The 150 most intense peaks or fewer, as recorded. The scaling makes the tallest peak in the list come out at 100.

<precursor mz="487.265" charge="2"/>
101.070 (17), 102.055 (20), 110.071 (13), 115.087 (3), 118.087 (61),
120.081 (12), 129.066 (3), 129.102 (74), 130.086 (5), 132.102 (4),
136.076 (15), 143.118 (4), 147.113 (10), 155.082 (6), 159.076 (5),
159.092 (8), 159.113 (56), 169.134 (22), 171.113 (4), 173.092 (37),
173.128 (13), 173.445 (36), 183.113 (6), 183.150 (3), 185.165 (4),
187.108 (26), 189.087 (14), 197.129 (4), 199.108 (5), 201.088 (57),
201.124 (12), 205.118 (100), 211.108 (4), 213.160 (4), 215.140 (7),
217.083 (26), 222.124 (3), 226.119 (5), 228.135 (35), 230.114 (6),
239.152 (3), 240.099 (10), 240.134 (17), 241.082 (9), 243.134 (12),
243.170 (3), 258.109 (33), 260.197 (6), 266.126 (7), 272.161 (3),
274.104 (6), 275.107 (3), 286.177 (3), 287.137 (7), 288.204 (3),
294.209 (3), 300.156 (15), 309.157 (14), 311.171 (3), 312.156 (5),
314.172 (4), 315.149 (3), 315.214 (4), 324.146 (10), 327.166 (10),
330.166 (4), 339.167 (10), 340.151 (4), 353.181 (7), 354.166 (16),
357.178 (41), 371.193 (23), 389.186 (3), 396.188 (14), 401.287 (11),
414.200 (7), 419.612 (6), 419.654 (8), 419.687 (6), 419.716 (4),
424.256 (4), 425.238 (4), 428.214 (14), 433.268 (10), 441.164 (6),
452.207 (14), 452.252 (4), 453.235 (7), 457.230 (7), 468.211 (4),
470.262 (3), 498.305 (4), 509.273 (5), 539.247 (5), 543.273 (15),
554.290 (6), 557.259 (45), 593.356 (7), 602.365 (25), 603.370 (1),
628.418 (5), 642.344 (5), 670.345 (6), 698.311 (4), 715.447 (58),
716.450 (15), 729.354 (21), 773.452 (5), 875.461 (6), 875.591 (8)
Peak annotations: immonium Q at 101.070; immonium E at 102.055; y1 at 118.087; a2 at 173.092; y2-H2O at 187.108; b2 at 201.088; y2 at 205.118; a3 at 272.161; y3-H2O at 286.177; b3 at 300.156; internal EVQ-H2O at 339.167; internal QEI-H2O at 353.181; internal EVQ at 357.178; internal QEI at 371.193; b4 at 428.214; internal VQEI at 470.262; b5-H2O at 539.247; b5 at 557.259; a6 at 642.344; b6 at 670.345
Rank 1: AEVQEIVSV (prob. 0.99)
Modified residues: none; Intensity explained: 35%; Cleavages seen: 7 of 8; Protein: Protein sel-1 homolog 3 (SEL1L3, Q68CR1); Taxon: Homo sapiens

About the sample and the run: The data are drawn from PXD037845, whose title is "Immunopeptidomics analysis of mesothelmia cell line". Organism(s): Homo sapiens. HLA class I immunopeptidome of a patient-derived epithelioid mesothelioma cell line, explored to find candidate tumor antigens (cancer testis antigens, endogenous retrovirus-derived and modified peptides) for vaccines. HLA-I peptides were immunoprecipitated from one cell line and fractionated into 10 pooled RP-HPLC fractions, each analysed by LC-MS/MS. A protease was not used on the sample before the peptides were measured. Tandem mass spectra were obtained on Orbitrap Fusion.